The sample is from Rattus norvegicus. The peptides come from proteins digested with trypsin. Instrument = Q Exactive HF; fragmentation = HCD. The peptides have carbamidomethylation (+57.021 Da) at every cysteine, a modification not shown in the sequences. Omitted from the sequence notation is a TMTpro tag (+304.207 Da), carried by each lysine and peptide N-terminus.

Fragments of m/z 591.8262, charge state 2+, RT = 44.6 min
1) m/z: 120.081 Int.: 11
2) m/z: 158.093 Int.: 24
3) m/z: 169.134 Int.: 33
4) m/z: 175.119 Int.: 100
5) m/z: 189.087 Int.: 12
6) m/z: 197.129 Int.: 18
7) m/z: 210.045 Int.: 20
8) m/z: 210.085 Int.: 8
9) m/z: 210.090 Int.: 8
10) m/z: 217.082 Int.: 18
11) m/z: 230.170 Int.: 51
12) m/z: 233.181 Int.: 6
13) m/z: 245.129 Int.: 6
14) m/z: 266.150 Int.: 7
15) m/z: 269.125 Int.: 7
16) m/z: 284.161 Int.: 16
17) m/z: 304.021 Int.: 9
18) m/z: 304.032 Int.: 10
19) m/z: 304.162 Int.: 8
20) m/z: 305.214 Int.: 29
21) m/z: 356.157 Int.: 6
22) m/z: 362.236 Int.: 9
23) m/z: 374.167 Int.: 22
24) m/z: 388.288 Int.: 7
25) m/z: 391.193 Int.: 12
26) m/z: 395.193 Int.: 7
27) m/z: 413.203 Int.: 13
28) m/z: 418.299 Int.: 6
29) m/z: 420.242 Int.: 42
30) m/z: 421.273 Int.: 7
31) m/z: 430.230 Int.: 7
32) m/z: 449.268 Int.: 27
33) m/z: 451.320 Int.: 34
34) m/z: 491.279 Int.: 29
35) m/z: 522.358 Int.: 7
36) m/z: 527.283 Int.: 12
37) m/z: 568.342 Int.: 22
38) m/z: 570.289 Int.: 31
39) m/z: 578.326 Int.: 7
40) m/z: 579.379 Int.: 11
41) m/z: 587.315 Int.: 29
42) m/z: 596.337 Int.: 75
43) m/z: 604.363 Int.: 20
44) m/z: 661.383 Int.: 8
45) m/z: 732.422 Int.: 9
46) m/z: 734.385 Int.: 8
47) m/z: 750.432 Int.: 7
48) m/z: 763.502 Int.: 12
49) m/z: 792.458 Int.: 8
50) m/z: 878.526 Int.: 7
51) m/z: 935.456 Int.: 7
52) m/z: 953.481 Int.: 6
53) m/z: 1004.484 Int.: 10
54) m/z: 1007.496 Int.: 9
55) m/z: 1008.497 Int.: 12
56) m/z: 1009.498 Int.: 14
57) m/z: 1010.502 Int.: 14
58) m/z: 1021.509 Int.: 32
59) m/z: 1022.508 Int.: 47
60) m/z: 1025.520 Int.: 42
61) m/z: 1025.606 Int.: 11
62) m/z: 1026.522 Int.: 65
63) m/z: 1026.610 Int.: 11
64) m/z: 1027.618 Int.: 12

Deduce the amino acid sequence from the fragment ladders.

Taking the precursor at m/z 591.8262 with its charge of 2+, we get a neutral mass of 1181.638 Da.

We read the y series from the C-terminus, starting from water plus a proton (19.018):
y1 175.119: +156.101 = R
y2 304.162: +129.043 = E
y3 391.193: +87.031 = S
y5 587.315: +196.122 = a gap that fits P + V (order open)
y6 734.385: +147.070 = F
What is left from the last y ion to MH+: 448.26 = a gap that fits G + S, after taking off the terminal +304.21 (order open)

The b ladder begins at 1.007 (a proton) and is read from the N-terminus:
b1 362.236: +361.229 = G with the terminal +304.21
b2 449.268: +87.032 = S
b3 596.337: +147.069 = F
b5 792.458: +196.121 = a gap that fits P + V (order open)
(MH+ - H2O) less the final b ion: 372.18 = tentatively W + W

Reading, N- to C-terminus: GSF[gap 196.121]SER (unresolved stretches are given as masses).

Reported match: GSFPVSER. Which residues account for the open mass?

196.121 = PV (calculated 196.121)
Its calculated mass is 1181.637 Da, and the precursor gives 1181.638.

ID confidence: confident
Interpreted peaks: {"175.119": "y1", "304.162": "y2", "391.193": "y3", "587.315": "y5", "734.385": "y6", "362.236": "b1", "449.268": "b2", "596.337": "b3", "792.458": "b5", "158.093": "y1-NH3", "374.167": "y3-NH3", "570.289": "y5-NH3", "578.326": "b3-H2O", "421.273": "a2", "568.342": "a3", "266.150": "PVS-H2O internal", "284.161": "PVS internal", "413.203": "PVSE internal", "120.081": "imm(F)", "305.214": "cleaved tag"}